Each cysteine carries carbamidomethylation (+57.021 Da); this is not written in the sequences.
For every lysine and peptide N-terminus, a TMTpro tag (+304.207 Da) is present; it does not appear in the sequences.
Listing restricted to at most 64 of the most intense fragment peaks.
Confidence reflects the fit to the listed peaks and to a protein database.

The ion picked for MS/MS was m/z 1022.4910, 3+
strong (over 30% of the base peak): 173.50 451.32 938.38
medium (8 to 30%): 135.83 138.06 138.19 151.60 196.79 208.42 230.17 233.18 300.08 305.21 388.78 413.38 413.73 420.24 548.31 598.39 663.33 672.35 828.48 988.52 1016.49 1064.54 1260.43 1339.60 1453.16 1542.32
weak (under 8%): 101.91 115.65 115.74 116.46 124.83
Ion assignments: y1+ +K 451.32, y2+ +F 598.39, y4+ +TE 828.48, y5+ +C 988.52, y12++ 1064.54, b1+ +D 420.24, b2+ +Q 548.31, b3+ +D 663.33, b5+ +CD 938.38, p-H2O+++ 1016.49, whole tag 305.21
Assignment: DQDCDKFNQCGTCTEFK (99%)
Elemental formula: C110[13C]21H204N28[15N]6O43S3
Monoisotopic mass: 3064.4510 Da
Precursor mass error: +0.0 ppm
Bonds covered: 8 of 16
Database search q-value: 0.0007
Protein: Cathepsin Z (Ctsz, Q9WUU7)
Species: Mus musculus
Precursor neutral mass: 3064.451 Da

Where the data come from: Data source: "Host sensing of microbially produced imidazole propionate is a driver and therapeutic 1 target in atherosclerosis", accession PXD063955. Organism: Mus musculus. Proteins were proteolysed with trypsin. Acquired on Orbitrap Fusion with HCD.